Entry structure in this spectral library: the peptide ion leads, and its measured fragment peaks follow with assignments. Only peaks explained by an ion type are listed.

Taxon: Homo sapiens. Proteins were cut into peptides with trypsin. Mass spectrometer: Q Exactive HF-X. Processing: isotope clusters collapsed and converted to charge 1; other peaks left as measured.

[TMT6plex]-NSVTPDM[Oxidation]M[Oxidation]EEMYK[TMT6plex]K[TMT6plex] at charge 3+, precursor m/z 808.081
230.170 | 100 "cleaved tag";
316.218 | 10 "a1";
344.213 | 37 "b1";
376.275 | 42 "y1";
403.251 | 11 "a2";
431.245 | 45 "b2";
502.319 | 19 "a3";
530.314 | 61 "b3";
603.367 | 12 "a4";
631.362 | 100 "b4";
815.447 | 8 "a6";
843.441 | 58 "b6";
896.599 | 30 "y3";
1027.638 | 48 "y4";
1156.681 | 39 "y5";
1285.720 | 18 "y6";
1368.761 | 14 "y7-CH4SO";
1727.872 | 24 "y10-CH4SO"
How sure: 0.99